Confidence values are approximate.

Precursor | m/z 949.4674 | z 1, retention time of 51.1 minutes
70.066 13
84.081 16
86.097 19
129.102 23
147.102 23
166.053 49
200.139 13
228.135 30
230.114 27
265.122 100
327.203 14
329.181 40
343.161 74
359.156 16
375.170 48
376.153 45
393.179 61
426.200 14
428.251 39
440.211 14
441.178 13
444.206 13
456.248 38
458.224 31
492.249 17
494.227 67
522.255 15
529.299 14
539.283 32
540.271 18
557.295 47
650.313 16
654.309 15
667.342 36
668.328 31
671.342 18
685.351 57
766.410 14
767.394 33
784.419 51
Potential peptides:
- LDNITQVM(+15.99): high
Mods: oxidation on M8
Theoretical neutral mass: 948.4586 Da
Precursor mass error: +1.6 ppm
Explained intensity: 76%
Cleavages seen: 5 of 7
Measured neutral mass: 948.460 Da
Marked peaks: [(86.097, "Imm-L/I"), (166.053, "y1"), (200.139, "int(NI-CO)"), (228.135, "int(NI)"), (230.114, "int(TQ)"), (265.122, "y2"), (329.181, "y3-CH4SO"), (343.161, "b3"), (375.170, "y3-H2O"), (393.179, "y3"), (428.251, "a4"), (444.206, "int(DNIT)"), (456.248, "b4"), (494.227, "y4"), (529.299, "a5"), (539.283, "b5-H2O"), (540.271, "b5-NH3"), (557.295, "b5"), (667.342, "b6-H2O"), (668.328, "b6-NH3"), (685.351, "b6"), (766.410, "b7-H2O"), (767.394, "b7-NH3"), (784.419, "b7")]

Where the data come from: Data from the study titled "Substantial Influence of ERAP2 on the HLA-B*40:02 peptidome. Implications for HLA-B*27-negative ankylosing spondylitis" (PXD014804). Taxon: Homo sapiens. The sample: strain: HMy2.C1R transfected with HLA-B*40:02; material: B lymphoblastoid cells; extract: HLA class I-bound peptides (W6/32 immunoaffinity, acid elution). No protease was added before measurement. Data were collected with HCD fragmentation on Q Exactive.